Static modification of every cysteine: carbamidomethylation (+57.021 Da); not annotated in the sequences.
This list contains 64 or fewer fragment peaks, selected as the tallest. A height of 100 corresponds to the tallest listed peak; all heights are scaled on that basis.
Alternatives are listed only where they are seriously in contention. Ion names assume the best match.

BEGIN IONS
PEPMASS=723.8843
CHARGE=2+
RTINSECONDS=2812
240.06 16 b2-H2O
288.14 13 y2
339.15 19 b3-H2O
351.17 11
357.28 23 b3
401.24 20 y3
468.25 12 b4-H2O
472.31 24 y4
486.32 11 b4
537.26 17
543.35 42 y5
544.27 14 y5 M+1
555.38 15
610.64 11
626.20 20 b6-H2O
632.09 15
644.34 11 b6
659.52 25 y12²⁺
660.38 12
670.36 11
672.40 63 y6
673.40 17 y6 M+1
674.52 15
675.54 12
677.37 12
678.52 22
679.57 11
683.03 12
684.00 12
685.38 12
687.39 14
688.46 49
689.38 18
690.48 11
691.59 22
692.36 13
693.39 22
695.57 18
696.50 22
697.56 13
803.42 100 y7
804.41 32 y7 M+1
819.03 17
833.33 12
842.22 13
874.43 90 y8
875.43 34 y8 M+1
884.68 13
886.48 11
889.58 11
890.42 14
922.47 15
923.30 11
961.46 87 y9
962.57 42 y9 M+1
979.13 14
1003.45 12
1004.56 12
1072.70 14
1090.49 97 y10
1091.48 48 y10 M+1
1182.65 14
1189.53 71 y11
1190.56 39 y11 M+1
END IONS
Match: EKVESAMEAAILR
Assignment confidence: 0.99
Modifications: none | Matched intensity: 62% | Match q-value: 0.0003 | Species: Trypanosoma cruzi | Precursor neutral mass: 1445.754 Da | Order not shown by the fragments: L12-R13

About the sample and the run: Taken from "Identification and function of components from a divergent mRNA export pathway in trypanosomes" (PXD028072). The sample under study is from Trypanosoma cruzi Dm28c. Proteins were proteolysed with trypsin. Mass spectrometer: LTQ Orbitrap XL ETD. Expect fragment mass errors of up to 0.5 m/z.